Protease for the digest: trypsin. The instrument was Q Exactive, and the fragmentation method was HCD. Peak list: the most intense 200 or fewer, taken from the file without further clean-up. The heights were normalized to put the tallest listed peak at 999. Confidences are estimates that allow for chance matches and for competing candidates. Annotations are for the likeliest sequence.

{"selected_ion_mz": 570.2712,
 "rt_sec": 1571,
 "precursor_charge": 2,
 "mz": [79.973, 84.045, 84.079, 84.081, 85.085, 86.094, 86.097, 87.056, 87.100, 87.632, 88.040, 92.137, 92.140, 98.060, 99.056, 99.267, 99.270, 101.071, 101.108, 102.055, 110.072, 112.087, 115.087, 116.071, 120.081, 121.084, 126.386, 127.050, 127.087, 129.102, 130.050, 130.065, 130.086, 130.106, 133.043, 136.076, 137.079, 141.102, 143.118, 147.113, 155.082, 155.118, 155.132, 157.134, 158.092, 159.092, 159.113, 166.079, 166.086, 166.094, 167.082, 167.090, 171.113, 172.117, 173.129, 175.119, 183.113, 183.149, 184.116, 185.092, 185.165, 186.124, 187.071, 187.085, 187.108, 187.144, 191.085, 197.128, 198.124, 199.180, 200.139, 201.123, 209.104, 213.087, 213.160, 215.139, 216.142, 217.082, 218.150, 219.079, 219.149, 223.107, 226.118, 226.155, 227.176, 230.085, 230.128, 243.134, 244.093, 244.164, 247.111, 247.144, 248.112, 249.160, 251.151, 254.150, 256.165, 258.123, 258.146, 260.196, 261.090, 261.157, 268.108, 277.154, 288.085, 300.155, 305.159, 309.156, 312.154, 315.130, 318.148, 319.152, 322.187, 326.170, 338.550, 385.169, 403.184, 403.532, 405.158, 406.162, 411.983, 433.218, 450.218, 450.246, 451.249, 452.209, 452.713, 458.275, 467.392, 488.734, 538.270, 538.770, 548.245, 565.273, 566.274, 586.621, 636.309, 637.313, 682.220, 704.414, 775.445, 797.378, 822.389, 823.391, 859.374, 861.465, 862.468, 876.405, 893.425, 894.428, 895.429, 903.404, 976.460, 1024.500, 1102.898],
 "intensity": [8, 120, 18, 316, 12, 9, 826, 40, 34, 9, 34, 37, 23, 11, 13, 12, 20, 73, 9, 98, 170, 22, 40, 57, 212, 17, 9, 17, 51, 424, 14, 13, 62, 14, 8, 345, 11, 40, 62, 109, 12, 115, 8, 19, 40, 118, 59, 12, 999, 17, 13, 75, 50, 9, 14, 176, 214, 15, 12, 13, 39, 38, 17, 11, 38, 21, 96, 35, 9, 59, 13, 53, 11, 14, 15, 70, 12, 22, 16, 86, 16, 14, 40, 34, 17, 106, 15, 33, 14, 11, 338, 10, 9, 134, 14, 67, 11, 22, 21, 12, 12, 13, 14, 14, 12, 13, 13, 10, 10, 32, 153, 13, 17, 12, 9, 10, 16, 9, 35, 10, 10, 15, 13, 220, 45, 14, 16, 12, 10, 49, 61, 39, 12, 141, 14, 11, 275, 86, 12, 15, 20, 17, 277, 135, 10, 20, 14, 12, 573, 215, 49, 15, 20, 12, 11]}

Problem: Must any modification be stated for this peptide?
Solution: Yes, the peptide has oxidation on M2.

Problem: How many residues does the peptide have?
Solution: It has 9 residues.

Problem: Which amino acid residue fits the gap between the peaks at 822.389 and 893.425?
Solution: Delta = 71.036; match: alanine (A) (residue mass 71.037).

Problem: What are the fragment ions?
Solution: {"175.12": "y1", "322.19": "y2", "450.25": "y3", "565.27": "y4", "636.31": "y5", "822.39": "y6", "893.43": "y7", "247.11": "b2", "318.15": "b3", "158.09": "y1-17", "305.16": "y2-17", "433.22": "y3-17", "548.25": "y4-17", "403.18": "y6-17^2", "876.41": "y7-17", "976.46": "y8-64", "183.11": "b2-64", "254.15": "b3-64", "538.27": "precursor-64^2", "315.13": "internal ADQ", "405.16": "internal M(ox)AW", "84.05": "imm. Q-17", "88.04": "imm. D", "101.07": "imm. Q", "112.09": "imm. R-17", "120.08": "imm. F", "159.09": "imm. W", "121.08": "imm. F 13C", "184.12": "b2-64 13C", "248.11": "b2 13C", "319.15": "b3 13C", "406.16": "internal M(ox)AW 13C", "451.25": "y3 13C", "538.77": "precursor-64^2 13C", "566.27": "y4 13C", "637.31": "y5 13C", "823.39": "y6 13C", "894.43": "y7 13C", "895.43": "y7 13C2"}

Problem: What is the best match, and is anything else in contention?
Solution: VM(ox)AWADQFR
Match confidence: near certain, 99%

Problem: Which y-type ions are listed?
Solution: y1, y2, y3, y4, y5, y6 and y7.

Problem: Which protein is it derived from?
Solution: Pyruvate, phosphate dikinase (ppdK, A0AAQ2UFV3), residues 527 to 535.